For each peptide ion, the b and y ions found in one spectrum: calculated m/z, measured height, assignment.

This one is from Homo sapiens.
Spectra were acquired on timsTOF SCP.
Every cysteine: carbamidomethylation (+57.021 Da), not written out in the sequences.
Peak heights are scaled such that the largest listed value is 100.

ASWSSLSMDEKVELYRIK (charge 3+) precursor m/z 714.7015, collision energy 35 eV
345.156, 36.72% "b3"
416.298, 34.59% "y3"
432.188, 46.83% "b4"
460.782, 28.69% "y7^2+"
519.220, 38.40% "b5"
524.829, 35.86% "y8^2+"
579.361, 41.77% "y4"
589.351, 46.00% "y9^2+"
632.304, 30.81% "b6"
646.864, 26.17% "y10^2+"
661.308, 10.97% "b12^2+"
692.445, 18.98% "y5"
712.384, 31.23% "y11^2+"
755.900, 33.33% "y12^2+"
812.442, 37.55% "y13^2+"
821.488, 19.84% "y6"
855.958, 57.37% "y14^2+"
899.474, 100.00% "y15^2+"
920.556, 37.55% "y7"
992.514, 35.01% "y16^2+"
998.496, 52.73% "b17^2+"
1036.030, 35.01% "y17^2+"
1048.651, 17.30% "y8"

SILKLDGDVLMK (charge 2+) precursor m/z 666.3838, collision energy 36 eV
278.153, 100.00% "y2"
314.207, 47.00% "b3"
391.237, 30.88% "y3"
442.302, 28.10% "b4"
490.306, 37.79% "y4"
555.386, 20.74% "b5"
605.333, 54.83% "y5"
662.354, 27.66% "y6"
670.413, 27.66% "b6"
777.381, 41.94% "y7"
842.462, 38.26% "b8"
890.465, 56.69% "y8"
941.530, 35.47% "b9"
1018.560, 39.62% "y9"
1054.614, 9.68% "b10"
1131.644, 23.96% "y10"
1185.655, 35.03% "b11"

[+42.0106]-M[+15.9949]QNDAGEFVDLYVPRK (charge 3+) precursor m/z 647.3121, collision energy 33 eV
400.267, 100.00% "y3"
495.293, 30.10% "y8^2+"
499.335, 22.85% "y4"
547.182, 19.01% "b4"
568.827, 2.26% "y9^2+"
618.219, 17.20% "b5"
633.348, 31.45% "y10^2+"
661.859, 26.25% "y11^2+"
662.398, 31.45% "y5"
697.377, 26.25% "y12^2+"
754.891, 18.77% "y13^2+"
775.482, 8.14% "y6"
875.942, 15.16% "y15^2+"
890.509, 13.12% "y7"
989.578, 9.95% "y8"
1136.646, 17.87% "y9"
1322.710, 9.05% "y11"

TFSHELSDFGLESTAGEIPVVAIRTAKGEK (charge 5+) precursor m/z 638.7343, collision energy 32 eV
249.123, 3.88% "b2"
333.177, 44.38% "y3"
461.272, 10.35% "y4"
473.214, 28.88% "b4"
536.827, 66.36% "y10^2+"
561.249, 61.62% "b10^2+"
586.362, 46.12% "y11^2+"
602.257, 53.03% "b5"
617.791, 54.30% "b11^2+"
633.357, 29.74% "y6"
634.888, 100.00% "y12^2+"
682.312, 37.06% "b12^2+"
691.430, 36.21% "y13^2+"
715.341, 34.06% "b6"
725.828, 33.18% "b13^2+"
755.951, 30.18% "y14^2+"
776.352, 33.62% "b14^2+"
784.462, 53.86% "y15^2+"
789.458, 29.32% "y7"
819.981, 48.71% "y16^2+"
917.400, 21.56% "b8"
973.579, 32.76% "y9"
1064.468, 31.88% "b9"
1072.647, 25.44% "y10"
1121.490, 34.91% "b10"
1144.558, 23.28% "b22^2+"
1268.769, 4.31% "y12"

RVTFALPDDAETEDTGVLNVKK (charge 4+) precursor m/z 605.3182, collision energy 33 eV
275.208, 31.52% "y2"
301.205, 46.73% "y5^2+"
357.224, 55.08% "b3"
374.276, 56.15% "y3"
393.237, 38.77% "b7^2+"
429.774, 34.06% "y8^2+"
487.287, 48.90% "y9^2+"
488.319, 39.84% "y4"
504.293, 41.67% "b4"
575.330, 100.00% "b5"
601.403, 43.12% "y5"
658.828, 27.91% "b12^2+"
666.854, 26.81% "y12^2+"
688.414, 56.88% "b6"
702.372, 29.71% "y13^2+"
757.493, 34.79% "y7"
858.541, 18.12% "y8"
865.926, 42.04% "y16^2+"
900.494, 3.26% "b8"
973.568, 17.03% "y9"
1015.521, 3.62% "b9"
1102.610, 16.66% "y10"
1203.658, 15.94% "y11"

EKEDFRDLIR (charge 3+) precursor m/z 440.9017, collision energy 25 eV
387.187, 29.47% "b3"
401.287, 65.19% "y3"
410.245, 81.69% "y6^2+"
467.759, 41.53% "y7^2+"
502.214, 26.34% "b4"
516.314, 45.09% "y4"
517.251, 37.50% "b8^2+"
532.280, 100.00% "y8^2+"
596.328, 61.18% "y9^2+"

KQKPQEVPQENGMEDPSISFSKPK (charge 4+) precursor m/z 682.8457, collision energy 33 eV
244.166, 26.81% "y2"
257.161, 25.56% "b2"
370.208, 41.02% "b6^2+"
372.261, 17.66% "y3"
385.256, 17.35% "b3"
403.742, 20.19% "y7^2+"
419.743, 42.58% "b7^2+"
459.293, 29.98% "y4"
468.269, 6.62% "b8^2+"
495.785, 96.83% "y9^2+"
532.298, 72.22% "b9^2+"
553.298, 32.50% "y10^2+"
596.820, 38.16% "b10^2+"
606.361, 28.71% "y5"
610.367, 17.03% "b5"
617.819, 58.06% "y11^2+"
653.841, 25.24% "b11^2+"
682.352, 35.96% "b12^2+"
683.340, 47.63% "y12^2+"
693.393, 26.81% "y6"
711.850, 22.08% "y13^2+"
739.410, 16.41% "b6"
747.872, 31.23% "b13^2+"
806.477, 13.88% "y7"
812.393, 37.55% "b14^2+"
838.478, 100.00% "b7"
869.907, 42.58% "b15^2+"
893.509, 16.09% "y8"
897.422, 25.56% "y16^2+"
945.949, 31.86% "y17^2+"
961.949, 27.12% "b17^2+"
990.562, 55.52% "y9"
1063.589, 11.36% "b9"
1192.632, 6.62% "b10"
1234.631, 21.77% "y11"

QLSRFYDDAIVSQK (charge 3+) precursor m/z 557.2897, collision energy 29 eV
275.171, 39.06% "y2"
329.182, 62.50% "b3"
362.203, 57.81% "y3"
455.725, 100.00% "b7^2+"
461.272, 50.54% "y4"
574.356, 34.89% "y5"
645.393, 35.94% "y6"
714.859, 13.02% "y12^2+"
760.420, 29.69% "y7"
795.415, 60.94% "b6"
875.447, 40.11% "y8"
910.442, 45.83% "b7"

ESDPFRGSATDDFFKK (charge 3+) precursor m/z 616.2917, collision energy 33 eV
217.082, 44.51% "b2"
275.208, 58.35% "y2"
332.109, 46.90% "b3"
342.689, 68.41% "y5^2+"
400.203, 48.32% "y6^2+"
422.276, 64.11% "y3"
450.727, 55.96% "y7^2+"
474.215, 51.66% "b9^2+"
524.738, 18.18% "b10^2+"
569.345, 46.90% "y4"
636.323, 65.53% "y11^2+"
639.765, 75.10% "b12^2+"
684.372, 33.96% "y5"
709.857, 38.28% "y12^2+"
758.383, 100.00% "y13^2+"
799.398, 20.57% "y6"
815.897, 24.88% "y14^2+"
859.413, 62.21% "y15^2+"
876.385, 30.15% "b8"
900.446, 11.48% "y7"
947.422, 32.06% "b9"
971.483, 85.64% "y8"
1115.537, 11.48% "y10"
1163.496, 31.10% "b11"

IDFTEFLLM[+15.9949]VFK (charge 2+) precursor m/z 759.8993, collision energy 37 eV
294.181, 100.00% "y2"
376.187, 32.25% "b3"
393.250, 72.56% "y3"
540.285, 51.61% "y4"
606.277, 54.83% "b5"
653.369, 58.06% "y5"
753.345, 28.22% "b6"
766.453, 53.22% "y6"
866.429, 39.53% "b7"
913.522, 51.61% "y7"
979.513, 66.11% "b8"
1042.564, 50.83% "y8"
1143.612, 42.75% "y9"
1290.680, 36.28% "y10"

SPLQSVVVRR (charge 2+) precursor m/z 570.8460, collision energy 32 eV
298.176, 48.12% "b3"
426.235, 98.49% "b4"
513.267, 70.65% "b5"
529.357, 17.30% "y4"
612.335, 80.47% "b6"
628.425, 59.38% "y5"
711.404, 30.08% "b7"
715.457, 100.00% "y6"
810.472, 46.61% "b8"
843.516, 39.84% "y7"
956.600, 39.84% "y8"
966.573, 69.92% "b9"

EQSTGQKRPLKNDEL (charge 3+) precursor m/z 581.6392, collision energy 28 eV
556.825, 79.15% "y9^2+"
618.309, 27.34% "y5"
620.854, 82.03% "y10^2+"
649.365, 92.82% "y11^2+"
699.889, 100.00% "y12^2+"
741.887, 6.48% "b13^2+"
743.405, 90.62% "y13^2+"
806.408, 67.63% "b14^2+"
1297.722, 35.96% "y11"